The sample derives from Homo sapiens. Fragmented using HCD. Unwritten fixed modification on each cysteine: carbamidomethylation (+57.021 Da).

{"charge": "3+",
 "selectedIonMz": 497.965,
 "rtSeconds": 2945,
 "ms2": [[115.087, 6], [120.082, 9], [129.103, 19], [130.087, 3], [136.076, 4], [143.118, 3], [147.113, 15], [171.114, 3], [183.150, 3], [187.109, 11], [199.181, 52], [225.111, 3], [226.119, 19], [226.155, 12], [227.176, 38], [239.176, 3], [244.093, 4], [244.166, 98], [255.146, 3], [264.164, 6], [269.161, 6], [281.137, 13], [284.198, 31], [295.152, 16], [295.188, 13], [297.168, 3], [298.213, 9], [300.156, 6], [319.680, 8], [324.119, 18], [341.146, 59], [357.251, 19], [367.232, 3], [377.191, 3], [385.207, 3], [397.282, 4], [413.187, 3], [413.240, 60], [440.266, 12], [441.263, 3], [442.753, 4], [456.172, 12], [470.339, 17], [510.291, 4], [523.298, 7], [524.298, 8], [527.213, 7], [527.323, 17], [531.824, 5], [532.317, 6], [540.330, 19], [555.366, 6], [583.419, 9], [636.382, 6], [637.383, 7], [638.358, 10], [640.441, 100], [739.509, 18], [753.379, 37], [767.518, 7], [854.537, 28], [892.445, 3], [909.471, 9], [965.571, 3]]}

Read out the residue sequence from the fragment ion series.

The uncharged mass of the precursor at m/z 497.965 (3+) is 1490.873 Da.

The y ions, taken from the C-terminus, build up from water plus a proton (19.018):
y1 147.113: +128.095 = K
y2 244.166: +97.053 = P
y3 357.251: +113.085 = L/I
y4 470.339: +113.088 = L/I
y5 583.419: +113.080 = L/I
y6 640.441: +57.022 = G
y7 739.509: +99.068 = V
y8 854.537: +115.028 = D
Taking the last y ion from MH+ leaves 637.34 = a gap of unknown composition

b ions in order from the N-terminus, measured from a proton (1.007):
b2 227.176: +226.169 = a mass that would fit L/I + L/I
b3 298.213: +71.037 = A
b4 413.240: +115.027 = D
b5 510.291: +97.051 = P
b6 638.358: +128.067 = Q
b7 753.379: +115.021 = D
b(n) 909.471: +156.092 = a gap that fits R, or G + V (order open)

That gives <226.169>ADPQDVGLLLPK; these steps do not settle the rest. Read L as L or I.

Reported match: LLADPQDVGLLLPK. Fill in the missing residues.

226.169: LL, 226.168 by calculation
The whole peptide comes to 1490.871 Da, against 1490.873 measured.

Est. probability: 99%
Fragment assignments: y1-H2O = 129.103, y1-NH3 = 130.087, internal-GL-CO = 143.118, y1 = 147.113, internal-GL = 171.114, a2 = 199.181, internal-PQ = 226.119, y2-H2O = 226.155, b2 = 227.176, internal-QD = 244.093, y2 = 244.166, internal-GLL = 284.198, b3 = 298.213, internal-LAD = 300.156, internal-DPQ = 341.146, y3 = 357.251, internal-DVGL = 385.207, internal-GLLL = 397.282, b4 = 413.240, internal-DPQD = 456.172, y4 = 470.339, b5 = 510.291, y10^2+ = 540.330, y5 = 583.419, b6 = 638.358, y6 = 640.441, y7 = 739.509, b7 = 753.379, y8 = 854.537, b9-NH3 = 892.445, b9 = 909.471, y9-NH3 = 965.571